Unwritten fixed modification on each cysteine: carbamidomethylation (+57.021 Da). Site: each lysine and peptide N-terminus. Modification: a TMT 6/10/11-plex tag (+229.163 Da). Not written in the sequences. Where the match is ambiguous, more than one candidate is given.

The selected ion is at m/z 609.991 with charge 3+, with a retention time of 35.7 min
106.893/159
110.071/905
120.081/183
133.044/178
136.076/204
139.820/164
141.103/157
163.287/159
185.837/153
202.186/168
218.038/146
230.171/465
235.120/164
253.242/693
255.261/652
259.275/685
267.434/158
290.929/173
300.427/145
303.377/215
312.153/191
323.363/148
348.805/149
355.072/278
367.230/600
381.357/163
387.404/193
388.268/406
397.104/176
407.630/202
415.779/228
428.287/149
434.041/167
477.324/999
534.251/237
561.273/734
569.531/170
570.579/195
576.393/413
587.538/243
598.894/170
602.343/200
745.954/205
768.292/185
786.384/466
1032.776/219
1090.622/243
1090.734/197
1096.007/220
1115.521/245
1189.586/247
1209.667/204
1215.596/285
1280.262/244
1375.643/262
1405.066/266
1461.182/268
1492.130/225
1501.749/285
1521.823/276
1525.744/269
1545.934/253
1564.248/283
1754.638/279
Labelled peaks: H immonium 110.071 | intact tag 230.171 | y2 477.324 | b3 561.273 | y3 576.393 | b5 786.384 | b8 1115.521
Hits:
- DSEPQQSNHVTK, probability 90%
Mods: only the fixed ones; Elemental formula: C71[13C]8H128N20[15N]2O27; Theoretical neutral mass: 1826.9528 Da; Bonds covered: 5 of 11; Source protein: FERM domain-containing protein (MGAL_10B020586, A0A8B6CA82); Location: 527-538; Residues whose order the peaks leave open: D1-E3, P4-Q5, Q6-N8, T11-K12

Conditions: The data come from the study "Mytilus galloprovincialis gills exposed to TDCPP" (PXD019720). Sample from Mytilus galloprovincialis. Sample details: run type: fraction series; material: gills; mixed conditions: control, solvent control (acetone) and TDCPP 10 µg/L at 7 and 28 days; extract: high pH reversed-phase peptide fraction; fraction: fraction 6. Peptides were generated by digestion with trypsin. Acquisition instrument: LTQ Orbitrap Elite.